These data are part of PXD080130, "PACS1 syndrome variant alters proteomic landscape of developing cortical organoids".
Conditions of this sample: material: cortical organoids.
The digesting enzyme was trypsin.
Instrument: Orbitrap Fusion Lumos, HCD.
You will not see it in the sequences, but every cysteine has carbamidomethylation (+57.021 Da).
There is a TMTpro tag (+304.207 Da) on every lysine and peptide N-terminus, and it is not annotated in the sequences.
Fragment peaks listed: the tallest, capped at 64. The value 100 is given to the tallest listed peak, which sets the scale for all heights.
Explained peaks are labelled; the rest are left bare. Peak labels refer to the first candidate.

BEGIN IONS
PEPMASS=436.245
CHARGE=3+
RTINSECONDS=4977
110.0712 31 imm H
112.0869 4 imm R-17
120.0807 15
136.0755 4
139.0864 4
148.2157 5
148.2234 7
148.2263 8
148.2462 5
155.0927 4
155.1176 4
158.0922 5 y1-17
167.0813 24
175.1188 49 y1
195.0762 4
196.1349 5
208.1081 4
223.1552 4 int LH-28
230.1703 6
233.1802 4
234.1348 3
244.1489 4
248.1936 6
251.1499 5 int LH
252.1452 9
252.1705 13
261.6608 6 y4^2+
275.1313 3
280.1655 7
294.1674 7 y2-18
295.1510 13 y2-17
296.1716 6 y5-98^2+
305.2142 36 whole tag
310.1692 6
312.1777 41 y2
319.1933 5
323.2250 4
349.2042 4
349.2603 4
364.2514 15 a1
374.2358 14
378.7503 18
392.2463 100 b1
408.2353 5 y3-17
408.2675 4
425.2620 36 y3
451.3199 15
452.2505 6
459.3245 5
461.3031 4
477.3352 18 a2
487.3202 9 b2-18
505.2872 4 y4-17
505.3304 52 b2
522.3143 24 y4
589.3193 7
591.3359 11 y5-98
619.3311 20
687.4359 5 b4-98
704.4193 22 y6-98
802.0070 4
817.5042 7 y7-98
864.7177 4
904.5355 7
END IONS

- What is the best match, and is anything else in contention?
  * SLLS(ph)PLHR (99%)

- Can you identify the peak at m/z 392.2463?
  The annotation at m/z 392.2463 is b1, which stands for the first residue (S), charge 1+.

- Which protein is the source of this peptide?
  Dual specificity protein phosphatase 16 (DUSP16, Q9BY84), residues 498 to 505.

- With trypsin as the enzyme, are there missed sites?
  No site was missed.